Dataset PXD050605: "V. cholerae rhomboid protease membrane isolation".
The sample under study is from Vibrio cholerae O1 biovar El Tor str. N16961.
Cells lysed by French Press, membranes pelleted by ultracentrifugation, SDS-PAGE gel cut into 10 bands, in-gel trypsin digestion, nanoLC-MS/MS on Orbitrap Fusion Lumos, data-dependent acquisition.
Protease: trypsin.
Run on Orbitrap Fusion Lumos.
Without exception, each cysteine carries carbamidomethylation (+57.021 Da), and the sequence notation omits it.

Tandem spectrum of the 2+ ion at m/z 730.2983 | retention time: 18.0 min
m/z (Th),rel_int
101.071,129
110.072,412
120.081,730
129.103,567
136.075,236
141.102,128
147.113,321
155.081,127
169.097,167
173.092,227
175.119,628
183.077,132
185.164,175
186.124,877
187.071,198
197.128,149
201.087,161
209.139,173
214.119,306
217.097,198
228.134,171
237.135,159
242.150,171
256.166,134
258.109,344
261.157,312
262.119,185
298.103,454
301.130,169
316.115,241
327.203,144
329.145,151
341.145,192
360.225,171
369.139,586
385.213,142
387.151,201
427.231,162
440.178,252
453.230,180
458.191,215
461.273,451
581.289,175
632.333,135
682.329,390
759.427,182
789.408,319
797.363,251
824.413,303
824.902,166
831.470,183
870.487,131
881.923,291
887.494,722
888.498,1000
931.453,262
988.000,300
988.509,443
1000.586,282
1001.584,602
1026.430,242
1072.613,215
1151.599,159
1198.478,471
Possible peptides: {"FNGDNDDTQFMR": "almost certain, 99%"}
PTMs: none; Chemical formula: C60H86N18O23S; Calculated mass: 1458.5834 Da; Matched intensity: 19%; From protein: TraF protein (VC_A0738, Q9KLK5); Order not shown by the fragments: F1-N2, G3-D4, N5-D6, F10-M11
Ions assigned: {"101.071": "imm Q", "120.081": "imm F", "175.119": "y1", "262.119": "b2", "301.130": "b3-18", "453.230": "y3", "581.289": "y4", "682.329": "y5", "797.363": "y6", "1026.430": "y8", "1198.478": "y10"}
Probably mixed in: EADAALGAANITVNK [z=2] - y1 147.113, b2 201.087, y2 261.157, b3 316.115, y3 360.225, b4 387.151, b5 458.191, y4 461.273, y9 887.494, y10 1000.586